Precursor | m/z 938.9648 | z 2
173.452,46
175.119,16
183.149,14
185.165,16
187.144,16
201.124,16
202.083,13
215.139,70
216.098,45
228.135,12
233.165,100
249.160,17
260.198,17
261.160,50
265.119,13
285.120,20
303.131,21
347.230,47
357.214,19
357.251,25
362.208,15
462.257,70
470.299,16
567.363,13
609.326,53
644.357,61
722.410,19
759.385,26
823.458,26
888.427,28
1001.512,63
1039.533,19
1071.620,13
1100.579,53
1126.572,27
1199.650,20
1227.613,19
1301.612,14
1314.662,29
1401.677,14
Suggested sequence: FLTNSSTSTDTLFN[Deamidated]SIK (high, 99%)
Modified residues: deamidation on N14 | Formula: C82H129N19O31 | Matched intensity: 57% | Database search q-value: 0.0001 | Protein match: DNA polymerase III, beta subunit (dnaN, D5RAM5) | Protein positions: 138-154 | Neutral mass: 1875.915 Da | Residues whose order the peaks leave open: F1-L2, T9-D10, I16-K17
Assigned peaks:
173.452,46 ?
175.119,16 ?
183.149,14 ?
185.165,16 ?
187.144,16 int(LT-CO)
201.124,16 int(SI)
202.083,13 int(NS)
215.139,70 int(LT)
216.098,45 int(TN)
228.135,12 ?
233.165,100 a2
249.160,17 ?
260.198,17 y2
261.160,50 b2
265.119,13 ?
285.120,20 int(TNS-H2O)
303.131,21 int(TNS)
347.230,47 y3
357.214,19 ?
357.251,25 ?
362.208,15 b3
462.257,70 y4
470.299,16 ?
567.363,13 ?
609.326,53 y5
644.357,61 ?
722.410,19 y6
759.385,26 ?
823.458,26 y7
888.427,28 ?
1001.512,63 ?
1039.533,19 y9
1071.620,13 ?
1100.579,53 ?
1126.572,27 y10
1199.650,20 ?
1227.613,19 y11
1301.612,14 ?
1314.662,29 ?
1401.677,14 y13

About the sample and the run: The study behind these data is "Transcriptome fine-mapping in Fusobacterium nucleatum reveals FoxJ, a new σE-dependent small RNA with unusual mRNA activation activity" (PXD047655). Species sampled: Fusobacterium nucleatum subsp. nucleatum ATCC 23726. The sample: strain: ATCC 23726; material: cells; genome: NZ_CP028109.1. The peptides come from proteins digested with trypsin. Fragmentation was carried out by HCD, with Orbitrap Fusion as the instrument.